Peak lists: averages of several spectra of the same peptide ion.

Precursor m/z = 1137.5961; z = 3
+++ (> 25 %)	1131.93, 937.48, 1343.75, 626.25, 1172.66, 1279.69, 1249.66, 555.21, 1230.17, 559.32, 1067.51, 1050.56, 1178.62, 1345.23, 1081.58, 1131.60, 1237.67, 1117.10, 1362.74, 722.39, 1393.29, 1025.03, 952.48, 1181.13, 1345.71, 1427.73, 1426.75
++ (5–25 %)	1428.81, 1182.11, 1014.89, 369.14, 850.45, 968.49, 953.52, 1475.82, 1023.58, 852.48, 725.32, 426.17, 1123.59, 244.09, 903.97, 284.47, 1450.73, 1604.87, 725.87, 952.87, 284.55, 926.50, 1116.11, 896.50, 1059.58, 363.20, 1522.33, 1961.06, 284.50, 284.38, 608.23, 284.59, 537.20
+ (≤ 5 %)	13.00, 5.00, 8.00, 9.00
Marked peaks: 363.20 [y3 +STR] | 559.32 [y5 +PV] | 722.39 [y6 +Y] | 850.45 [y7 +Q] | 937.48 [y8 +S] | 1050.56 [y9 +L] | 1178.62 [y10 +Q] | 1249.66 [y11 +A] | 1362.74 [y12 +L] | 1475.82 [y13 +I] | 1604.87 [y14 +E] | 1961.06 [y17 +PMK] | 1116.11 [y19^2 +NR] | 1172.66 [y20^2 +L] | 1230.17 [y21^2 +D] | 1279.69 [y22^2 +V] | 1343.75 [y23^2 +K] | 1393.29 [y24^2 +V] | 1428.81 [y25^2 +A] | 369.14 [b4] | 426.17 [b5 +G] | 555.21 [b6 +E] | 626.25 [b7 +A] | 725.32 [b8 +V] | 952.48 [b10 +KV] | 1067.51 [b11 +D] | 1450.73 [b14 +LNR] | 725.87 [b14^2] | 903.97 [b17^2 +PMK] | 968.49 [b18^2 +E] | 1025.03 [b19^2 +I] | 1081.58 [b20^2 +L] | 1117.10 [b21^2 +A] | 1181.13 [b22^2 +Q] | 1237.67 [b23^2 +L] | 1345.23 [b25^2 +SQ] | 1426.75 [b26^2 +Y] | 1345.71 [y12-NH3] | 537.20 [b6-H2O] | 608.23 [b7-H2O] | 1131.60 [precursor-H2O^3] | 1131.93 [precursor-NH3^3] | 244.09 [int. GEG]
Hits:
1. Q[-17.0265]AGEGEAVKVDLNRPMKEILAQLSQYPVSTR: near certain, 99%
Modifications: cyclisation to pyroglutamate on Q1
Molecular formula: C148H244N42O48S
Monoisotopic mass: 3409.7664 Da
Explained intensity: 85%
Protein: Fumarate hydratase class I, anaerobic (fumB, P14407)
Location: 352-382
Species: Escherichia coli
Order not shown by the fragments: Q1-E4, N13-R14, P15-K17, P27-V28, S29-R31

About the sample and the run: The sample derives from Escherichia coli. Note that fragmentation was by HCD.